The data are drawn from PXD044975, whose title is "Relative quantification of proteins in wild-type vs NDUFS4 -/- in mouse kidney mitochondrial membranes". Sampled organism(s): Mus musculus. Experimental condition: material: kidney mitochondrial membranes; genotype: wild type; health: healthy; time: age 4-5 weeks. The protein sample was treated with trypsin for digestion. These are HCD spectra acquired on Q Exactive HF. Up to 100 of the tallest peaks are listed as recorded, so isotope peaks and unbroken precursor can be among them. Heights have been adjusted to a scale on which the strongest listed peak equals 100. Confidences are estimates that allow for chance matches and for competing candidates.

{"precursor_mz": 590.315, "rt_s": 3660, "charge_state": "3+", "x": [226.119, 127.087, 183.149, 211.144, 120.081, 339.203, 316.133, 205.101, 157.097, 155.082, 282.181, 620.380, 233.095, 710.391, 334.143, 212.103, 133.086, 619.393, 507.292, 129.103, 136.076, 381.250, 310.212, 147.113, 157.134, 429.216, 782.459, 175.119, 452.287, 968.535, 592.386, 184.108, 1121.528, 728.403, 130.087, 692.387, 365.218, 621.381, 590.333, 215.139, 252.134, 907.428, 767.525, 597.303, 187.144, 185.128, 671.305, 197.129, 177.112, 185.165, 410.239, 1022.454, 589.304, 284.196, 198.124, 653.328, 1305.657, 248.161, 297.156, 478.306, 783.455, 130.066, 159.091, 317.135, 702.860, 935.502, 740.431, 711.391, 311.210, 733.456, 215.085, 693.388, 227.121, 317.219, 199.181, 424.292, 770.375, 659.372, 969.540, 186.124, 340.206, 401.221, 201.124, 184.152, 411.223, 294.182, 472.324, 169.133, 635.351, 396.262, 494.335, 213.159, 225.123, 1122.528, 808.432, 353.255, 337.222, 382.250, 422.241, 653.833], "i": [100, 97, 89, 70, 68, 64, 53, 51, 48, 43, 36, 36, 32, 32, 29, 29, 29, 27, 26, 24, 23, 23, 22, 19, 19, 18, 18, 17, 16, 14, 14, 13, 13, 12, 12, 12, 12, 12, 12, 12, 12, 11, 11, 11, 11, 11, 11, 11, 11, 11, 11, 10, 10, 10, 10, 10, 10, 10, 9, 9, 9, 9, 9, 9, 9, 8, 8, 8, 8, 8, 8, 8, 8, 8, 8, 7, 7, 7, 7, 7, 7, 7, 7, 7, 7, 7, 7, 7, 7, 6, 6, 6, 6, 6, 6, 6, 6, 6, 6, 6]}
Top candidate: GPPIVALVDHVMEYTK - 0.99
Modifications: none
Chemical formula: C81H129N19O23S
Theoretical neutral mass: 1767.9229 Da
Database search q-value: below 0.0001
From protein: Carnitine O-acetyltransferase (Crat, P47934)
Organism: Mus musculus
Neutral mass: 1767.923 Da
Termini: one end was not made by the enzyme
Assigned peaks: 127.087: a_2 | 129.103: y_1-H2O | 130.087: y_1-NH3 | 136.076: imm(Y) | 147.113: y_1 | 155.082: b_2 | 248.161: y_2 | 252.134: b_3 | 337.222: a_4 | 365.218: b_4 | 411.223: y_3 | 653.328: y_11++ | 653.833: y_11++ iso1 | 671.305: y_5 | 702.860: y_12++ | 770.375: y_6 | 907.428: y_7 | 1022.454: y_8 | 1121.528: y_9 | 1122.528: y_9 iso1 | 1305.657: y_11